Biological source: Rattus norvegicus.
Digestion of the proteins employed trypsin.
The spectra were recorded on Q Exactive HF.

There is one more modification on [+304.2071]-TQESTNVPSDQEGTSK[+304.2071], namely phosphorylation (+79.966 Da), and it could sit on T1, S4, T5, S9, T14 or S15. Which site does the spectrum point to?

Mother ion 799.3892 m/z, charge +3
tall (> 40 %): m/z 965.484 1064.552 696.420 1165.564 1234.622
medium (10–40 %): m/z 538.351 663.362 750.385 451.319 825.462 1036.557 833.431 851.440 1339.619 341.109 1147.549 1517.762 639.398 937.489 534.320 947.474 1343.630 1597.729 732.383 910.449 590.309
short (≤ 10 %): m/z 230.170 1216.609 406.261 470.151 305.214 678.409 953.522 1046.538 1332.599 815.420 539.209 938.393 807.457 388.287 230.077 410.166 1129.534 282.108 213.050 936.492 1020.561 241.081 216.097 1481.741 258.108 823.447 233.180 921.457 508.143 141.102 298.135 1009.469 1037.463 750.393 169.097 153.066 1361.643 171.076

The modification resides on S9; written in full, [+304.2071]-TQESTNVPS[+79.9663]DQEGTSK[+304.2071]. b5 at 851.440, b6 at 965.484 and b7 at 1064.552: consistent with S9, not with T5. The assignment to S9 agrees with b5 at 851.440, b6 at 965.484 and b7 at 1064.552, while the assignment to S4 does not. Ion evidence (y3 at 639.398, y4 at 696.420 and y5 at 825.462) fits S9, not T14.

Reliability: 0.99
Assignments:
451.319: y1
538.351: y2
639.398: y3
696.420: y4
825.462: y5
953.522: y6
1332.599: y9
406.261: b1
534.320: b2
663.362: b3
750.393: b4
851.440: b5
965.484: b6
1064.552: b7
678.409: y4-H2O
807.457: y5-H2O
936.492: y6-NH3
1234.622: y9-H3PO4
732.383: b4-H2O
833.431: b5-H2O
947.474: b6-H2O
1046.538: b7-H2O
823.447: a5
937.489: a6
1036.557: a7
216.097: internal TN
258.108: internal QE
508.143: internal PS[+79.9663]DQ
305.214: tag ion